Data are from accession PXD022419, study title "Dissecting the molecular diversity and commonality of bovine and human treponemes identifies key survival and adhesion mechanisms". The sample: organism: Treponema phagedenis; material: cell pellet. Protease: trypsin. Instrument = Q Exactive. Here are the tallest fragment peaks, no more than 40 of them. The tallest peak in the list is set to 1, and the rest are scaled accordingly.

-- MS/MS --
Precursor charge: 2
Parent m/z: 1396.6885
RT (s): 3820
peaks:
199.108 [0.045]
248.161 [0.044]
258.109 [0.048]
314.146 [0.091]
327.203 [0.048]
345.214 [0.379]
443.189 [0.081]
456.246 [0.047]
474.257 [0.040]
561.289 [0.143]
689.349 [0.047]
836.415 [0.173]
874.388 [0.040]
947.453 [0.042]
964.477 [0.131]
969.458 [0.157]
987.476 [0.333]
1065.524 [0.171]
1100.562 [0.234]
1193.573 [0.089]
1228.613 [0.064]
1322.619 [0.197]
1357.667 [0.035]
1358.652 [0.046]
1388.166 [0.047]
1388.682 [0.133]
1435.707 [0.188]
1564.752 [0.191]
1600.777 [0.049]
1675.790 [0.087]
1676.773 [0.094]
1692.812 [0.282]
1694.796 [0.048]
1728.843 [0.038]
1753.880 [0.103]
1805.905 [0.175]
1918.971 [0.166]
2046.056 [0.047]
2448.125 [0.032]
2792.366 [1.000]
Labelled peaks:
- 248.161: y2
- 345.214: y3
- 474.257: y4
- 561.289: y5
- 689.349: y6
- 836.415: y7
- 964.477: y8
- 1065.524: y9
- 1193.573: y10
- 1322.619: y11
- 1435.707: y12
- 1564.752: y13
- 1692.812: y14
- 1805.905: y15
- 1918.971: y16
- 314.146: b3
- 443.189: b4
- 874.388: b8
- 987.476: b9
- 1100.562: b10
- 1228.613: b11
- 1357.667: b12
- 327.203: y3-H2O
- 456.246: y4-H2O
- 947.453: y8-NH3
- 1675.790: y14-NH3
- 969.458: b9-H2O
- 1388.166: prec-NH3^2
- 2792.366: prec
- 199.108: internal-PT
- 258.109: internal-QE
Top candidate: NAQESTDKLIQELEQTQFQSEPTK, 0.99
Elemental formula: C118H190N32O46; Monoisotopic mass: 2791.3512 Da; Precursor error: +4.0 ppm; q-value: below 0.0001; Protein: Uncharacterized protein (TPHV1_510029, A0A0B7GZA2); Position in protein: 160-183; Observed mass: 2791.362 Da